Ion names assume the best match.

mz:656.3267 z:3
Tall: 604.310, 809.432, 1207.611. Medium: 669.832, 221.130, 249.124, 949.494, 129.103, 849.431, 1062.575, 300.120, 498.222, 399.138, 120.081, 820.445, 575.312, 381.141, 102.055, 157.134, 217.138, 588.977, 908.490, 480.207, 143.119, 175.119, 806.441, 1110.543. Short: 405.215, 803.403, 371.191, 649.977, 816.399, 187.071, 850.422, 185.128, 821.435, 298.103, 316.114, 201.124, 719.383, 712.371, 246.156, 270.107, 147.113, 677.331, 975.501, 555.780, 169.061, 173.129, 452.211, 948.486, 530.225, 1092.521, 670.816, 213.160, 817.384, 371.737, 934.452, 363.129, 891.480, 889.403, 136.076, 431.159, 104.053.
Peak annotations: 175.119 (y_1) | 246.156 (y_2) | 575.312 (y_5) | 712.371 (y_6) | 809.432 (y_7) | 405.215 (y_7++) | 908.490 (y_8) | 1110.543 (y_10) | 555.780 (y_10++) | 1207.611 (y_11) | 604.310 (y_11++) | 669.832 (y_12++) | 187.071 (b_2) | 316.114 (b_3) | 891.480 (y_8-NH3) | 169.061 (b_2-H2O) | 298.103 (b_3-H2O) | 498.222 (b_5-H2O) | 102.055 (a_1) | 173.129 (int(TV-CO)) | 201.124 (int(TV)) | 213.160 (int(VI)) | 300.120 (int(PSD)) | 431.159 (int(MPSD)) | 104.053 (M immonium)
Top candidate: EGETVIMPSDVPHSLEAR
Assignment confidence: 99%
Modifications: none
Molecular formula: C83H135N23O30S
Theoretical neutral mass: 1965.9466 Da
Error: +5.9 ppm
Matched intensity: 51%
Bond coverage: 11 of 17
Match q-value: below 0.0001
Protein match: Cupin domain protein (DEACI_0772, A0A8S0W3G4)
Residues: 82-99
Taxon: Acididesulfobacillus acetoxydans
Measured neutral mass: 1965.958 Da

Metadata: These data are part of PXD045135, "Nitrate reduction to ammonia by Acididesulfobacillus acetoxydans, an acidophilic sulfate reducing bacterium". The sample was prepared from Acididesulfobacillus acetoxydans. Recorded for this sample: strain: DSM 29876; material: cells; medium: anoxic basal medium with glycerol and yeast extract; time: mid-exponential phase; treatment: nitrate as electron acceptor (20 mM nitrate). The peptides result from digestion with trypsin. For these measurements the instrument was Orbitrap Exploris 480 and fragmentation was done by HCD.